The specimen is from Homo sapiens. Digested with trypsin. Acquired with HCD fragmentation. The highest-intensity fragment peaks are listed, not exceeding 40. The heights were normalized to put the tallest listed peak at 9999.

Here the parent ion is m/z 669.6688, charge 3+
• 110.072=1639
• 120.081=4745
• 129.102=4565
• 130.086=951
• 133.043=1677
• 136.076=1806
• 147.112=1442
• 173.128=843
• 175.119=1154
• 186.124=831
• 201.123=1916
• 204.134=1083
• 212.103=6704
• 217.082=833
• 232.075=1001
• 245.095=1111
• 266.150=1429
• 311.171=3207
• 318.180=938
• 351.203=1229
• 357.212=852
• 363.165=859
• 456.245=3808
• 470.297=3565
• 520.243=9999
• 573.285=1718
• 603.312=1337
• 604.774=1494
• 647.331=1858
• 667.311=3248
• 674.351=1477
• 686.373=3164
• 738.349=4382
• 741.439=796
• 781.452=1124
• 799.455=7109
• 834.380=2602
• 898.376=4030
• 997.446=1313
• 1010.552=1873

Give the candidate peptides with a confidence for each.
DTIKDLLPNVC(cam)AFPM(ox)EK (99%)

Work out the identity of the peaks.
F immonium = 120.081, y(1)-H2O+ = 129.102, y(1)-NH3+ = 130.086, C(cam) immonium = 133.043, y(1)+ = 147.112, int PN = 212.103, b(2)+ = 217.082, int C(cam)A = 232.075, int PM(ox) = 245.095, int PNV = 311.171, int IKD = 357.212, y(4)-CH4SO+ = 456.245, int IKDL = 470.297, y(4)+ = 520.243, b(5)+ = 573.285, y(5)-CH4SO+ = 603.312, y(10)++ = 604.774, y(5)+ = 667.311, y(6)-CH4SO+ = 674.351, b(6)+ = 686.373, y(6)+ = 738.349, b(7)+ = 799.455, y(7)-CH4SO+ = 834.380, y(7)+ = 898.376, y(8)+ = 997.446, b(9)+ = 1010.552

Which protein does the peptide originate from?
Kunitz-type protease inhibitor 3 (SPINT3, P49223), residues 26 to 42.

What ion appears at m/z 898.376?
m/z 898.376 corresponds to y(7)+, i.e. the last 7 residues (CAFPMEK), charge 1+.

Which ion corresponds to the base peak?
The peak at m/z 520.243 belongs to y(4)+, i.e. the last 4 residues (PMEK), charge 1+.

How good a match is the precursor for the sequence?
Calculation gives m/z 669.6690, hence an error of -0.4 ppm.